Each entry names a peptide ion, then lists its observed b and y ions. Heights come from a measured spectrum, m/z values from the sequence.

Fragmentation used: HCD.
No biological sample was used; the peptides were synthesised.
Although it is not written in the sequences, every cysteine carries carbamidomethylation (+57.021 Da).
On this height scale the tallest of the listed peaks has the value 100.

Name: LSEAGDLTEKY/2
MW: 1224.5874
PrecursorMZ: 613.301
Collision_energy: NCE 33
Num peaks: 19
182.081 64 y_1
201.123 73 b_2
310.176 64 y_2
330.166 20 b_3
401.203 7 b_4
413.203 3 y_7²⁺
439.219 26 y_3
458.225 15 b_5
513.243 2 y_9²⁺
540.266 52 y_4
556.759 3 y_10²⁺
573.251 13 b_6
653.350 35 y_5
768.377 12 y_6
825.399 79 y_7
896.436 100 y_8
916.426 3 b_9
1025.479 66 y_9
1112.511 87 y_10

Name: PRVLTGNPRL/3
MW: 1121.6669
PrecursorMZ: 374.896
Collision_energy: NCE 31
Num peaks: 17
127.584 2 b_2²⁺
132.102 3 y_1
177.118 3 b_3²⁺
193.132 18 y_3²⁺
233.660 6 b_4²⁺
254.161 78 b_2
288.203 8 y_2
353.230 41 b_3
385.256 100 y_3
466.314 45 b_4
499.299 20 y_4
513.314 5 y_9²⁺
556.320 59 y_5
567.361 4 b_5
624.383 33 b_6
657.368 21 y_6
738.426 6 b_7

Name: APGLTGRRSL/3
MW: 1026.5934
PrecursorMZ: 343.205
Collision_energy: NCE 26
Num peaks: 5
169.097 2 b_2
345.206 3 y_6²⁺
401.748 6 y_7²⁺
430.259 100 y_8²⁺
478.785 57 y_9²⁺

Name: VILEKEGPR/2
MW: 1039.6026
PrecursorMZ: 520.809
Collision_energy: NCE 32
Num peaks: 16
175.119 1 y_1
213.160 37 b_2
272.172 1 y_2
293.669 6 y_5²⁺
326.244 5 b_3
329.193 18 y_3
358.190 3 y_6²⁺
414.732 50 y_7²⁺
455.286 2 b_4
458.236 16 y_4
471.274 31 y_8²⁺
586.331 31 y_5
712.424 2 b_6
715.373 41 y_6
828.457 100 y_7
941.541 6 y_8

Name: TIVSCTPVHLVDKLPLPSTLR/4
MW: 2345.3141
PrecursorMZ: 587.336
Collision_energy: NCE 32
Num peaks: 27
175.119 4 y_1
215.139 46 b_2
287.171 8 y_5²⁺
314.207 4 b_3
392.240 14 y_7²⁺
448.782 5 y_8²⁺
476.283 3 y_4
512.829 1 y_9²⁺
562.342 2 y_15³⁺
573.336 64 y_5
596.024 2 y_16³⁺
649.368 4 y_17³⁺
678.379 9 y_18³⁺
686.420 7 y_6
711.401 9 y_19³⁺
744.948 7 y_13²⁺
783.472 100 y_7
794.483 1 y_14²⁺
843.009 24 y_15²⁺
893.533 11 y_16²⁺
896.556 7 y_8
973.548 9 y_17²⁺
1017.064 12 y_18²⁺
1024.651 2 y_9
1139.678 3 y_10
1238.747 3 y_11
1351.831 1 y_12

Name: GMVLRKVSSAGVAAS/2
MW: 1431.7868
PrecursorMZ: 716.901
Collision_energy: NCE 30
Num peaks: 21
106.050 5 y_1
177.087 16 y_2
189.069 29 b_2
248.124 10 y_3
288.138 33 b_3
401.222 7 b_4
404.214 7 y_5
515.297 12 b_10²⁺
543.808 31 b_11²⁺
557.323 16 b_5
593.342 59 b_12²⁺
628.861 100 b_13²⁺
664.379 57 b_14²⁺
685.418 16 b_6
784.486 40 b_7
871.518 21 b_8
958.550 5 b_9
1029.587 19 b_10
1086.609 21 b_11
1185.677 29 b_12
1256.714 10 b_13

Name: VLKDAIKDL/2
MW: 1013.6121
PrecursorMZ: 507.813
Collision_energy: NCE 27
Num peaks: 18
132.102 11 y_1
213.160 29 b_2
247.129 33 y_2
341.255 4 b_3
375.224 28 y_3
384.753 6 b_7²⁺
401.737 95 y_7²⁺
442.266 48 b_8²⁺
456.282 11 b_4
458.279 43 y_8²⁺
488.308 8 y_4
527.319 12 b_5
559.345 15 y_5
640.403 30 b_6
674.372 52 y_6
768.498 14 b_7
802.467 100 y_7
915.551 20 y_8